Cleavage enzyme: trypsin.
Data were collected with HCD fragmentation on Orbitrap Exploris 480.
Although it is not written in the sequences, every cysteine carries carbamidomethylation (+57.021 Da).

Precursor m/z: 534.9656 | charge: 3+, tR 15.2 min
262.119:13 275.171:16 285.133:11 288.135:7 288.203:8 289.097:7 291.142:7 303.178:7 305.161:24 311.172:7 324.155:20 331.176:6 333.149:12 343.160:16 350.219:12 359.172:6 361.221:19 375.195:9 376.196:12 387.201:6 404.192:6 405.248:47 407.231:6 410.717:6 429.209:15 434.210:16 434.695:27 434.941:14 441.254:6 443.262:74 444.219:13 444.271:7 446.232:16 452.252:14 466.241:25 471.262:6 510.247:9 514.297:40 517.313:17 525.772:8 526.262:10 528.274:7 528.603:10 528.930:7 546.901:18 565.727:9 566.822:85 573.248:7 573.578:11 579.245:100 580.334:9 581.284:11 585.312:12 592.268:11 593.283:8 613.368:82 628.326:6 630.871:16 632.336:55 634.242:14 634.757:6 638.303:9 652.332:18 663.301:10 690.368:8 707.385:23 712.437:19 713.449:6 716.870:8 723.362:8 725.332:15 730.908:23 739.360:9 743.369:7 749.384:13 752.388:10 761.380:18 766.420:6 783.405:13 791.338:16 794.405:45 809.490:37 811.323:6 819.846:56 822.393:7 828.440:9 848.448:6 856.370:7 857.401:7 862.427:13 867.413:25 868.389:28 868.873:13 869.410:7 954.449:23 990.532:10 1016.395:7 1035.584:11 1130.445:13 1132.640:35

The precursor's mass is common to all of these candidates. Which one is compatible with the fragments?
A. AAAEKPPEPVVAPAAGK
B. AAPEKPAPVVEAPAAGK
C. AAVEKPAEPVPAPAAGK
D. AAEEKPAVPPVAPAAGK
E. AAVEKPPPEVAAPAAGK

Choose A, AAAEKPPEPVVAPAAGK.

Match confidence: 99%
Peak labels: {"y3+": 275.171, "y5+": 443.262, "y6+": 514.297, "y7+": 613.368, "y8+": 712.437, "y9+": 809.490, "y9++": 405.248, "y11+": 1035.584, "y12+": 1132.640, "y12++": 566.822, "y13++": 630.871, "y15++": 730.908, "b4+": 343.160, "b5+": 471.262, "b8+": 794.405, "b9++": 446.232, "b10+": 990.532, "internal APAA": 311.172, "internal PPE": 324.155, "internal EKPP": 452.252}
Likely co-fragmented peptide: AGGFAPGGGSLHNCMSGHGPDR [z=4] - y3+ 387.201, b5+ 404.192, y4+ 444.219, y6+ 638.303, y7+ 725.332, y8+ 856.370, y10+ 1130.445